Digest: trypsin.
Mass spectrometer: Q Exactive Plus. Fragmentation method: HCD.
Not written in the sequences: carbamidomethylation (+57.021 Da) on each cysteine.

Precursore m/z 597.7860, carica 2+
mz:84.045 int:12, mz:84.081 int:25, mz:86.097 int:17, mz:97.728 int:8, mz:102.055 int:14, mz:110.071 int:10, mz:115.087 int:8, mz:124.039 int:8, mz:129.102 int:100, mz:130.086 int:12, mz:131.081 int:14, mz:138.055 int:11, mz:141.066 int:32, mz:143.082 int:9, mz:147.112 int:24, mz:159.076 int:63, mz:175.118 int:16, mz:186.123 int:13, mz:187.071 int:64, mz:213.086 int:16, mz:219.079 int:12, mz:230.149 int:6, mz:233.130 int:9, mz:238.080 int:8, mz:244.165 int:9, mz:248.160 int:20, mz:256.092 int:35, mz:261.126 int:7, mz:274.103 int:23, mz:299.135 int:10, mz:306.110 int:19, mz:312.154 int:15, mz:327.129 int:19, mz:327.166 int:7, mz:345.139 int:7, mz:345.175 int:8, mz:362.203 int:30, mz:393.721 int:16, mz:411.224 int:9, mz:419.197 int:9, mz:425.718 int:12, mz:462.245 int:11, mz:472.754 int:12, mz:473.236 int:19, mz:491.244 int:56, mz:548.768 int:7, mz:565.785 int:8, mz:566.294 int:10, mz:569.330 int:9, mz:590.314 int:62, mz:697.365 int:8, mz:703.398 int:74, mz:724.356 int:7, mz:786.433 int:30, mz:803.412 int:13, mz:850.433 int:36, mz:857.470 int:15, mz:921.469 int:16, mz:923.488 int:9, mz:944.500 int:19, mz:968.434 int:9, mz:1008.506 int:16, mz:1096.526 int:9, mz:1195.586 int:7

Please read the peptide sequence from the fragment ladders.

Precursor record: m/z 597.7860 | charge 2+ | neutral mass 1193.557 Da.

y series read C-terminus first; origin at water plus a proton (19.018):
y1 147.112: +128.094 = K
y2 248.160: +101.048 = T
y3 362.203: +114.043 = N
y4 491.244: +129.041 = E
y5 590.314: +99.070 = V
y6 703.398: +113.084 = L/I
y7 850.433: +147.035 = M(+15.99)
y8 921.469: +71.036 = A
y9 1008.506: +87.037 = S
How far from the last y ion to MH+? 186.06 = a mass that would fit A + D, or E + G

b series (read from the N-terminus; start 1.007, a proton):
b? 187.071: +186.064 = a mass that would fit W, or A + D, or E + G
b? 274.103: +87.032 = S
b? 345.139: +71.036 = A

Putting the steps together: <gap 186.064>SAM[Oxidation]LVENTK. This is not a full sequence. Mass does not tell L from I, so L stands for either.

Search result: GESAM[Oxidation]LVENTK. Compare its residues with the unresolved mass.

186.064: GE, 186.064 by calculation
Whole peptide: calculated 1193.560 Da, measured 1193.557.

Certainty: 99%
Ions assigned: {"E-H2O immonium": 84.045, "K-NH3 immonium": 84.081, "L/I immonium": 86.097, "E immonium": 102.055, "y1-H2O": 129.102, "y1-NH3": 130.086, "y1": 147.112, "a2": 159.076, "b2": 187.071, "AM[Oxidation] internal": 219.079, "y2-H2O": 230.149, "M[Oxidation]L-CO internal": 233.130, "y2": 248.160, "b3-H2O": 256.092, "M[Oxidation]L internal": 261.126, "b3": 274.103, "SAM[Oxidation] internal": 306.110, "b4-H2O": 327.129, "b4": 345.139, "y3-NH3": 345.175, "y3": 362.203, "y7-CH4SO(2+)": 393.721, "SAM[Oxidation]L internal": 419.197, "y7(2+)": 425.718, "y4-H2O": 473.236, "y4": 491.244, "precursor-CH4SO(2+)": 565.785, "y5": 590.314, "y6": 703.398, "y7-CH4SO": 786.433, "y7": 850.433, "y8-CH4SO": 857.470, "y8": 921.469, "y9-CH4SO": 944.500, "y9": 1008.506}